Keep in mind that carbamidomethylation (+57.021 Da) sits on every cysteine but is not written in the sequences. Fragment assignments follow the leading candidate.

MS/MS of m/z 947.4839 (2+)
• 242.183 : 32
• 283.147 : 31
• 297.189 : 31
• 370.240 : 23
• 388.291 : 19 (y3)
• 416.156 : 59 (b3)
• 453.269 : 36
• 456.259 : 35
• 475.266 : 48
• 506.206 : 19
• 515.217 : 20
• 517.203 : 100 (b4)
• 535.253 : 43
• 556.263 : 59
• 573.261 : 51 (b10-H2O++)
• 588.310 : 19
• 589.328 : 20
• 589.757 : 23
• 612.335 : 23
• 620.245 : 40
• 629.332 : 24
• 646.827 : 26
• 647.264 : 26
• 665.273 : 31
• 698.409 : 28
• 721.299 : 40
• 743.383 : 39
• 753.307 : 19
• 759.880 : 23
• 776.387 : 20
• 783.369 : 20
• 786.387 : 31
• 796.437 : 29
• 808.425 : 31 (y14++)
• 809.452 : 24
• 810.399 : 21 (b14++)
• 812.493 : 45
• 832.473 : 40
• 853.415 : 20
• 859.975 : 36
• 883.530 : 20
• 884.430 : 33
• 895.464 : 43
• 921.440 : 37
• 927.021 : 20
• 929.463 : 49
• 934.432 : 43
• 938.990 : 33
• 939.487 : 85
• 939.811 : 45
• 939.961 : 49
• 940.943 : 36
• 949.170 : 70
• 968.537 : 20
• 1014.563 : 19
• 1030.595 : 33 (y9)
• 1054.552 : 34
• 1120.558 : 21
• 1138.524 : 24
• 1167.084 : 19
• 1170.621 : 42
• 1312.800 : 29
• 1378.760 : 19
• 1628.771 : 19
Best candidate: DYHTFSLDALVDELKK (0.90)
Modifications: none | Monoisotopic mass: 1892.9520 Da | Intensity explained: 15% | Bonds covered: 6 of 15 | Measured neutral mass: 1892.953 Da

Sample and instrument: The sample under study is from Flavobacterium sp. F52. Sample conditions: strain: DSM2064 (UW101); material: whole cells; medium: minimal A medium with xyloglucan. Protein digestion was performed with trypsin. Acquisition instrument: Orbitrap Fusion.